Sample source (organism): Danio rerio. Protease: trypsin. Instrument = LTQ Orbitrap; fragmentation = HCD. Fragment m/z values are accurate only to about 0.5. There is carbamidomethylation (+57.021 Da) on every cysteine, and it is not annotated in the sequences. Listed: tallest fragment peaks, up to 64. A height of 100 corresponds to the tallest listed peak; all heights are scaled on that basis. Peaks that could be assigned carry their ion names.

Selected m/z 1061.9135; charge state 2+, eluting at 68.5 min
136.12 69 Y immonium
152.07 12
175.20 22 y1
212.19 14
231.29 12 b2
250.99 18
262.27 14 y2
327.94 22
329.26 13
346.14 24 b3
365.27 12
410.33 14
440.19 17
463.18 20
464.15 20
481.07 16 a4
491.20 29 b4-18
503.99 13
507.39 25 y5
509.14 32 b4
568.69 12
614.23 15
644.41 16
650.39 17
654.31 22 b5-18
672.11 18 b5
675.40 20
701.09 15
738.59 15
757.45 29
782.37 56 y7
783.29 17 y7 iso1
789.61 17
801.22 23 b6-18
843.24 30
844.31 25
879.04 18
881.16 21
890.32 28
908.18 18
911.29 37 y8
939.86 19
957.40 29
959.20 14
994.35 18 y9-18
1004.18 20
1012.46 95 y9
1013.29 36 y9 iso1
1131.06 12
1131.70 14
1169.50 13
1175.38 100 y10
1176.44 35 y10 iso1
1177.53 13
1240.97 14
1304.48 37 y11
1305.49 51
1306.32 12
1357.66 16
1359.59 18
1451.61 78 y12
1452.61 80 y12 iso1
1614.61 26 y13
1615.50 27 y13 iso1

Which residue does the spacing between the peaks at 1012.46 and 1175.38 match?
Spacing 162.92 -> tyrosine (Y), residue mass 163.06.

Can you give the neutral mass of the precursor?
With 1.00728 as the proton mass, (m/z − 1.00728) × 2 = 2121.812 Da.

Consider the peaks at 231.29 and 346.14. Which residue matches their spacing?
Delta = 114.85; match: aspartate (D) (residue mass 115.03).

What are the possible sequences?
ETDYYFEYTECDSTGSR (confidence 99%)

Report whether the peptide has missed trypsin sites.
Zero missed sites.

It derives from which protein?
Endosome/lysosome-associated apoptosis and autophagy regulator family member 2 isoform X1 (elapor2b, A0A8M2BBU3), residues 33 to 49.

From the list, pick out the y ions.
y1, y2, y5, y7, y8, y9, y10, y11, y12 and y13.

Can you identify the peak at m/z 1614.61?
m/z 1614.61 is due to y13, that is, the last 13 residues (YFEYTECDSTGSR), charge 1+.